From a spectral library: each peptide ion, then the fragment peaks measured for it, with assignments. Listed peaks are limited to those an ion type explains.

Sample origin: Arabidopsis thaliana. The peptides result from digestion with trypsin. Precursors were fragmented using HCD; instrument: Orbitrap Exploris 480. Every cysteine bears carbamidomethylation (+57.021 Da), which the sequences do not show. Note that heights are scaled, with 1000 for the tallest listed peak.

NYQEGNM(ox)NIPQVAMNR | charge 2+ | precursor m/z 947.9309
136.074	26 [immonium Y]
175.116	58 [y1]
200.136	45 [int. NI-CO]
228.132	35 [int. NI]
250.116	116 [a2]
258.105	33 [int. QE]
272.132	29 [y2-NH3]
278.110	41 [b2]
289.156	61 [y2]
406.166	88 [b3]
420.198	80 [y3]
491.233	247 [y4]
590.302	93 [y5]
718.361	28 [y6]
798.379	56 [y7-NH3]
815.407	1000 [y7]
928.492	32 [y8]
1042.534	83 [y9]
1080.431	49 [b9]
1125.569	34 [y10-CH4SO]
1189.583	40 [y10]
1296.633	75 [y12-CH4SO]
1360.630	75 [y12]
1425.666	49 [y13-CH4SO]
Estimated confidence: 99%

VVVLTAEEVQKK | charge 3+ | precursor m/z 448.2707
129.100	1000 [y1-H2O]
130.084	267 [y1-NH3]
147.111	306 [y1]
171.147	954 [a2]
199.141	420 [b2]
411.293	386 [b4]
466.752	177 [y8++]
523.289	121 [y9++]
631.365	110 [y5]
760.406	215 [y6]
831.441	265 [y7]
932.486	467 [y8]
Estimated confidence: 99%